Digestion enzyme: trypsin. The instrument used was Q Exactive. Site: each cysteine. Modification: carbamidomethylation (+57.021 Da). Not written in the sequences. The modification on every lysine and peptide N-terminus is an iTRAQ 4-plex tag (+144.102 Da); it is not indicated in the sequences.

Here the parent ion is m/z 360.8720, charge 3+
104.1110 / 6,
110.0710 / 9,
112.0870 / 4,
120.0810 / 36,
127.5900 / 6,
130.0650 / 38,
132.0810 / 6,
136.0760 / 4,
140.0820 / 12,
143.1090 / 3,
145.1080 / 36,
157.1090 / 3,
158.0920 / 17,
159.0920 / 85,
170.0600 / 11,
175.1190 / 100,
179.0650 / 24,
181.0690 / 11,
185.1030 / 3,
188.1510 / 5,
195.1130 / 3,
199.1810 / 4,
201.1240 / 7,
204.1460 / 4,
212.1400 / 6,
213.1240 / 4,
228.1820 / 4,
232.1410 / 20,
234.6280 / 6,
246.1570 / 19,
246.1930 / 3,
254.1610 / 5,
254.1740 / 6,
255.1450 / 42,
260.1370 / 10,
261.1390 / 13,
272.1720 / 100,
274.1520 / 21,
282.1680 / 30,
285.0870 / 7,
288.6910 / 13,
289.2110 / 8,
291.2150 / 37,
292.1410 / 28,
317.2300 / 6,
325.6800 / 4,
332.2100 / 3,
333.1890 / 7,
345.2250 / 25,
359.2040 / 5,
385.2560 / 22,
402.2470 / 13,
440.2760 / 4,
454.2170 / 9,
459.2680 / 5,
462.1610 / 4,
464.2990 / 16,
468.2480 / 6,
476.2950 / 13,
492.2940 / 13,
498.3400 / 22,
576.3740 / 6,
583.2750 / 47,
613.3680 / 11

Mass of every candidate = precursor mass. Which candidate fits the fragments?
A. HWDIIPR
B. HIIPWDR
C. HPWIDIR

Candidate A.

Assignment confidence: firm, 99%
Peaks accounted for:
| m/z | ion |
|---|---|
| 175.1190 | y1 |
| 272.1720 | y2 |
| 385.2560 | y3 |
| 498.3400 | y4 |
| 613.3680 | y5 |
| 282.1680 | b1 |
| 468.2480 | b2 |
| 234.6280 | b2^2 |
| 583.2750 | b3 |
| 292.1410 | b3^2 |
| 157.1090 | y1-H2O |
| 158.0920 | y1-NH3 |
| 254.1610 | y2-H2O |
| 255.1450 | y2-NH3 |
| 254.1740 | a1 |
| 110.0710 | immonium H |
| 112.0870 | immonium R-NH3 |
| 159.0920 | immonium W |
| 145.1080 | tag ion |